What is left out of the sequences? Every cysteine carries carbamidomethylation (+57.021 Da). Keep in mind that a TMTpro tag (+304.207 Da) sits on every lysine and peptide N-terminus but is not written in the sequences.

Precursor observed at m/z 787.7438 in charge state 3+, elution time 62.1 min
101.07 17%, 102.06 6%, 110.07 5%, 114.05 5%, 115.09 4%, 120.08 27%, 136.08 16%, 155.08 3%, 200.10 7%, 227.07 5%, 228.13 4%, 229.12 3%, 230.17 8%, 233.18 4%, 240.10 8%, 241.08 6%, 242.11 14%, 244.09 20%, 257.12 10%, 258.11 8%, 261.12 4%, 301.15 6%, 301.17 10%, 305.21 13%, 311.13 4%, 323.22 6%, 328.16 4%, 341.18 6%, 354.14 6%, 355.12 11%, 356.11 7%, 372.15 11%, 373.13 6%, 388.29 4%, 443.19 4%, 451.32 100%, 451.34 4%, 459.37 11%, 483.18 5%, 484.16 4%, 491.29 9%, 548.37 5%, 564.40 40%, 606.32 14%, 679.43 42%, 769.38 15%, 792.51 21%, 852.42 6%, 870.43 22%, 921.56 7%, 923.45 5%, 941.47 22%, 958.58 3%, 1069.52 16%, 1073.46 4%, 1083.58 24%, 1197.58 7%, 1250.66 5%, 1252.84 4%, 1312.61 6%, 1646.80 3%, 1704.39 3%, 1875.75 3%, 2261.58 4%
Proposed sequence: WDYTAQQDQELDIK (prob. 99%)
Modified residues: only the fixed ones
Calculated mass: 2360.2145 Da
Mass error: -2.1 ppm
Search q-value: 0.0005
Matched peaks: y1 451.32 | y3 679.43 | y2 564.40 | b5 941.47 | b4 870.43 | y4 792.51 | QD internal 244.09 | imm Q 101.07 | imm Y 136.08 | b6 1069.52 | b3 769.38 | b2 606.32 | whole tag 305.21 | DQE-H2O internal 355.12 | QQD internal 372.15 | QQ internal 257.12 | b1 491.29 | QE internal 258.11 | QE-H2O internal 240.10 | b7 1197.58 | y5 921.56 | AQ internal 200.10 | b4-H2O 852.42 | b8 1312.61 | DQE internal 373.13 | imm E 102.06 | b5-H2O 923.45 | AQQD internal 443.19 | AQQ internal 328.16 | LD internal 229.12

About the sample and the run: Taxonomy: Homo sapiens. Experimental condition: run type: fraction series; extract: whole proteome (no phospho-enrichment); tmt channels: vehicle (DMSO) or ALK inhibitor (AL1), monoculture or coculture with fibroblasts, 4 replicates each; fraction: 11. Digestion protease: trypsin. Instrument used: Q Exactive. Fragmentation used: HCD.